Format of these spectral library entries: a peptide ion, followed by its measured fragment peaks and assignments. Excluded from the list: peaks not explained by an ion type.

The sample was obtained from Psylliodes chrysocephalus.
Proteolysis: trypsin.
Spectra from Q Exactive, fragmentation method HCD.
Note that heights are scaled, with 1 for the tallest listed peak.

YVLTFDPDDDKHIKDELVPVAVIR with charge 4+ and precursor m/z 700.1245
197.128[0.09] = int. VP
215.139[0.15] = int. LT
221.128[0.11] = int. TF-CO
235.144[0.86] = a2
249.123[0.04] = int. TF
263.105[0.03] = int. FD
263.139[0.48] = b2
268.165[0.03] = int. PVA
288.203[0.03] = y2
327.718[0.36] = y6++
364.149[0.09] = int. TFD
376.223[0.05] = b3
387.271[0.03] = y3
443.139[0.04] = int. DPDD
458.308[0.22] = y4
557.378[0.10] = y5
654.430[1.00] = y6
687.044[0.11] = y18+++
725.386[0.04] = y19+++
753.499[0.09] = y7
774.408[0.08] = y20+++
808.095[0.07] = y21+++
845.787[0.10] = y22+++
866.582[0.04] = y8
995.624[0.04] = y9
1030.063[0.35] = y18++
1087.578[0.11] = y19++
1110.651[0.07] = y10
1161.114[0.08] = y20++
1211.636[0.03] = y21++
1238.739[0.04] = y11
Posterior probability: 0.99